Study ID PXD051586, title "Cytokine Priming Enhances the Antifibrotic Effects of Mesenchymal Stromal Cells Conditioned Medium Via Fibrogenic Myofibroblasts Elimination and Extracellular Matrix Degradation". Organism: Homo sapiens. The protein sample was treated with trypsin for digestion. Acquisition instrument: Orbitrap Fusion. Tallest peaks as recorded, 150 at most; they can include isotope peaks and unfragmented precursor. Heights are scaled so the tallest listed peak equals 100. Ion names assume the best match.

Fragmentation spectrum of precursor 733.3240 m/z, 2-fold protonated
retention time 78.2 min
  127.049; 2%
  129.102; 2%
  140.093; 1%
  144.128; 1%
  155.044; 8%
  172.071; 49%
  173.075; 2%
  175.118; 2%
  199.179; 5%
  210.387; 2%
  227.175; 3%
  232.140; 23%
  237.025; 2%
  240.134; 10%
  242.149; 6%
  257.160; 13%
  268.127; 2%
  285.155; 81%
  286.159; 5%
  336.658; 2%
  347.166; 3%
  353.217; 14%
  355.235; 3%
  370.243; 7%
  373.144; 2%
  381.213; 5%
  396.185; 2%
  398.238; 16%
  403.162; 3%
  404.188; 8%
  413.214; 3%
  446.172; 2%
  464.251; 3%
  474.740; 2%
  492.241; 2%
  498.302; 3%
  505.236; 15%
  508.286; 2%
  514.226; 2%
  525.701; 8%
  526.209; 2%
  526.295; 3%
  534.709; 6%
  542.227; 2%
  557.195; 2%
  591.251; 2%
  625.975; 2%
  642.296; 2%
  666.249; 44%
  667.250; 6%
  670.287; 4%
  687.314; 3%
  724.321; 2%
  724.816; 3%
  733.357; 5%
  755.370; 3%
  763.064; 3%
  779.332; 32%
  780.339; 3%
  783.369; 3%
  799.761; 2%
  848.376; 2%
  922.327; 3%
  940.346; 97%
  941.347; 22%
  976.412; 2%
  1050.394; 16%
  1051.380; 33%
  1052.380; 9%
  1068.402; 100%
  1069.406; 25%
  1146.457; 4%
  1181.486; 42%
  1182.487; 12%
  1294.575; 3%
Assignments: 155.044 b2-NH3 | 172.071 b2 | 173.075 b2 iso1 | 175.118 y1 | 199.179 internal-LL-CO | 227.175 internal-LL | 232.140 y2 | 242.149 internal-LQ | 257.160 a3 | 268.127 b3-NH3 | 285.155 b3 | 286.159 b3 iso1 | 347.166 y3 | 355.235 internal-LLQ | 370.243 a4 | 381.213 b4-NH3 | 398.238 b4 | 403.162 internal-LQC(+58.01) | 404.188 y4 | 498.302 a5 | 505.236 y5 | 508.286 b5-H2O | 525.701 y9-H2O++ | 526.295 b5 | 534.709 y9++ | 591.251 y10++ | 666.249 y6 | 667.250 y6 iso1 | 670.287 b6-NH3 | 687.314 b6 | 724.321 parent-H2O++ | 724.816 parent-NH3++ | 779.332 y7 | 780.339 y7 iso1 | 783.369 b7-NH3 | 922.327 y8-H2O | 940.346 y8 | 941.347 y8 iso1 | 1050.394 y9-H2O | 1051.380 y9-NH3 | 1052.380 y9-NH3 iso1 | 1068.402 y9 | 1069.406 y9 iso1 | 1181.486 y10 | 1182.487 y10 iso1 | 1294.575 y11
Best hit: GNLLQC(+58.01)IC(+58.01)TGN(+0.98)GR
Confidence: 99%
Alternative assignments: nothing close
Modifications: carboxymethylation on C6, carboxymethylation on C8 and deamidation on N11 | Calculated monoisotopic mass: 1464.6337 Da | Error: -0.2 ppm | Backbone bonds with an ion: 11 of 12 | Source protein: Fibronectin (FN1, P02751) | Species: Homo sapiens | Measured neutral mass: 1464.633 Da | Order taken from the database: G1-N2